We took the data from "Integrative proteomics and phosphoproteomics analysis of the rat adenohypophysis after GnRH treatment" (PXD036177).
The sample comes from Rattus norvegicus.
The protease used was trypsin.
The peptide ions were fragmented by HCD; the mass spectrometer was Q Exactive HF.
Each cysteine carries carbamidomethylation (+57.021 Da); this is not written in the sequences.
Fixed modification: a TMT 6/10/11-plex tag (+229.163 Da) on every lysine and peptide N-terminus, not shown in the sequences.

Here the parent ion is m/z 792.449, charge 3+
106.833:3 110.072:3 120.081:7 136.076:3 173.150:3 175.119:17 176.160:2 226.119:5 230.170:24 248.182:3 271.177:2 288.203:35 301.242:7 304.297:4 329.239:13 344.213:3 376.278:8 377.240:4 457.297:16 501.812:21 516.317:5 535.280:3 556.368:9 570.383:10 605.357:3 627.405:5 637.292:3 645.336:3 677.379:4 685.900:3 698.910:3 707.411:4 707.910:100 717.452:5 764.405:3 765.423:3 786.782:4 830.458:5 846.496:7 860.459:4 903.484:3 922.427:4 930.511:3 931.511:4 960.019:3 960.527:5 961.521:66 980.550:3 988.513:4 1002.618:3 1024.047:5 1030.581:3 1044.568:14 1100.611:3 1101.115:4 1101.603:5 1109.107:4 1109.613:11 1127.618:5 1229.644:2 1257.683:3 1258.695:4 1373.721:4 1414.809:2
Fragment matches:
y10++ 707.910
b6 961.521
y2 288.203
whole tag 230.170
y6++ 501.812
y1 175.119
b2 457.297
b14++ 1044.568
b1 329.239
b3 570.383
b5 846.496
a1 301.242
F immonium 120.081
y14++ M+1 960.527
y15++ 1024.047
y4 516.317
b4 717.452
b9 1258.695
b10 1373.721
b15++ 1101.115
p-NH3+++ 786.782
y10-H2O++ 698.910
y11++ 765.423
b12++ 930.511
y6 1002.618
y7-NH3 1100.611
y14++ 960.019
y13++ 903.484
y10 1414.809
y2-NH3 271.177
Proposed sequence: VQLFEDPTVDKEVEIR, 0.99
Chemical formula: C101[13C]8H177N23[15N]2O33; Calculated monoisotopic mass: 2374.3150 Da; Share of listed intensity explained: 75%; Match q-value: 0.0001; Organism: Rattus norvegicus; Precursor neutral mass: 2374.325 Da; Stretches of unproven order: P7-V9, K11-E12, V13-E14